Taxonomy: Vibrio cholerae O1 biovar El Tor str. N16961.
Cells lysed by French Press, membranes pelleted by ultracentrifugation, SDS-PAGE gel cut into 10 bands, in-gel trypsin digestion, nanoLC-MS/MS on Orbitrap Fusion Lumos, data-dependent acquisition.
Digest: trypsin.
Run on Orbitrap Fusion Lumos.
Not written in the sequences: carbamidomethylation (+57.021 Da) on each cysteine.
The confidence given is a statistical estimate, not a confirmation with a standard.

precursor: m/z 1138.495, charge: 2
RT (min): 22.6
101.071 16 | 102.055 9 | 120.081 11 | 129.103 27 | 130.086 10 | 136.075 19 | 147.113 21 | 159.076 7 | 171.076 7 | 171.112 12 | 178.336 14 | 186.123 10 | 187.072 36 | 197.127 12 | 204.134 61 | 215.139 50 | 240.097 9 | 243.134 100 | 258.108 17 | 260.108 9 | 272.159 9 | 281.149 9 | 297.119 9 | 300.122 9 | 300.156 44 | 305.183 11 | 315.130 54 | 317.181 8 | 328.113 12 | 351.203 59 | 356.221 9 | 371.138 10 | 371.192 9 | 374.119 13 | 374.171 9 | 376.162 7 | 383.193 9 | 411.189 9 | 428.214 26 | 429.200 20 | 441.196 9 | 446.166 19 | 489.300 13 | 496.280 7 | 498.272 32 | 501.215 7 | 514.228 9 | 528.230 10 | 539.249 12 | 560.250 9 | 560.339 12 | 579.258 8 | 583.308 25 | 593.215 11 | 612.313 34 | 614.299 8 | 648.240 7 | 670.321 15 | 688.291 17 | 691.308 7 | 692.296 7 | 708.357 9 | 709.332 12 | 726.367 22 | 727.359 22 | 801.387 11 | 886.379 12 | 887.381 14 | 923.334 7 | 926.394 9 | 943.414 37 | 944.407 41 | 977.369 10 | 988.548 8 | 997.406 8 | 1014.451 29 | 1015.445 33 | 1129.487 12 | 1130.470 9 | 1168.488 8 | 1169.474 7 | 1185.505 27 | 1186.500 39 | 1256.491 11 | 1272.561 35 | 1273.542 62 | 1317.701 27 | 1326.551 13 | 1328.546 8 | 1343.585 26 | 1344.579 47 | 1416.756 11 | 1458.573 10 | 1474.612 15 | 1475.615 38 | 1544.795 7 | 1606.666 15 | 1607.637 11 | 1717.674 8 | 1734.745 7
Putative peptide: LEIGEQMMASGN[+0.9840]AGCNNFFGK
Probability: 0.95
Modifications: deamidation on N12
Elemental formula: C95H146N26O33S3
Matched intensity: 61%
Backbone bonds with an ion: 18 of 20
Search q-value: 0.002
From protein: Heat shock protein HslJ (VC_1663, Q9KRH9)
Protein's organism: Vibrio cholerae
Neutral mass: 2274.975 Da
Residues the ladder does not order: L1-E2, G4-E5
Peak assignments:
101.071  imm Q
102.055  imm E
120.081  imm F
129.103  y1-H2O
130.086  y1-NH3
147.113  y1
159.076  internal AS
171.112  internal IG
186.123  y2-H2O
187.072  internal GE
204.134  y2
215.139  a2
240.097  internal EQ-H2O
243.134  b2
258.108  internal EQ
260.108  internal QM
297.119  internal GEQ-H2O
300.156  internal EIG
315.130  internal GEQ
351.203  y3
356.221  b3
376.162  internal NNF
428.214  internal IGEQ
429.200  internal EIGE
498.272  y4
612.313  y5
709.332  y6-NH3
726.367  y6
801.387  b7
886.379  y7
926.394  y8-NH3
943.414  y8
997.406  y9-NH3
1014.451  y9
1129.487  y10
1130.470  b11-NH3
1169.474  y11-NH3
1186.500  y11
1256.491  y12-NH3
1273.542  y12
1326.551  y13-H2O
1344.579  y13
1458.573  y14-NH3
1475.615  y14
1606.666  y15
1717.674  y16-NH3
1734.745  y16